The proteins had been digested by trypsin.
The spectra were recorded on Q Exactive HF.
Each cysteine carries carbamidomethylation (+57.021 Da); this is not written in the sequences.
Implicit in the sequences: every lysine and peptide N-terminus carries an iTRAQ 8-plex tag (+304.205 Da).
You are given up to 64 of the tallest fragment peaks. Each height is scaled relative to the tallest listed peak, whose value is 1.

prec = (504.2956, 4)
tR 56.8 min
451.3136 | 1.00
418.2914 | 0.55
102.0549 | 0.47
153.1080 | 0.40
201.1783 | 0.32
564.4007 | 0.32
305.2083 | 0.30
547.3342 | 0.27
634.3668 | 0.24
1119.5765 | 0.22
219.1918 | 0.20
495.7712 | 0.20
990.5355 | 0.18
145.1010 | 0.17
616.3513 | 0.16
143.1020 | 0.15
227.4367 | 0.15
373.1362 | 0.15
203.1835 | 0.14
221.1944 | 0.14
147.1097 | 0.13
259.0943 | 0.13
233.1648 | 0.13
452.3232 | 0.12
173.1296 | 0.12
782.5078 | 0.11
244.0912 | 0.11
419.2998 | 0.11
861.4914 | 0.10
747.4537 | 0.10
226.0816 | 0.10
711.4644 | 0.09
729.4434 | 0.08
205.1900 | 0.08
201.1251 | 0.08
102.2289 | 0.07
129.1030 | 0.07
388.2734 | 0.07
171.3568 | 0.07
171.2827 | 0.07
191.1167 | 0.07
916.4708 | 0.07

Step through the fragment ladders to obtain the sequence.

The neutral mass calculated from the precursor m/z 504.2956 and charge 4+ is 2013.153 Da.

y series, read from the C-terminus, starting from water plus a proton (19.018):
y1 451.3136: +432.2958 = K(+304.21)
y2 564.4007: +113.0871 = L/I
y3 711.4644: +147.0637 = F
y4 782.5078: +71.0434 = A
End of the y ladder to MH+: 1231.65 = residues not identified by this step

b fragments, read from the N-terminus, starting with one proton (1.007):
b1 418.2914: +417.2841 = L/I with the terminal +304.21
b2 547.3342: +129.0428 = E
b3 634.3668: +87.0326 = S
b4 747.4537: +113.0869 = L/I
b5 861.4914: +114.0377 = N
b6 990.5355: +129.0441 = E
b7 1119.5765: +129.0410 = E

b 1119.5765 plus y 782.5078 differs from the neutral mass plus two protons by 113.08 = L/I

Matched to IESLNEEIAFLK, 2013.161 Da calc. The steps do not tell L from I, so the letters chosen there are not shown by the ladders.

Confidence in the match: very strong
Labelled peaks: 451.3136 (y_1) | 564.4007 (y_2) | 711.4644 (y_3) | 782.5078 (y_4) | 418.2914 (b_1) | 547.3342 (b_2) | 634.3668 (b_3) | 747.4537 (b_4) | 861.4914 (b_5) | 990.5355 (b_6) | 1119.5765 (b_7) | 616.3513 (b_3-H2O) | 729.4434 (b_4-H2O) | 226.0816 (internal NE-H2O) | 244.0912 (internal NE) | 102.0549 (imm(E)) | 305.2083 (intact tag)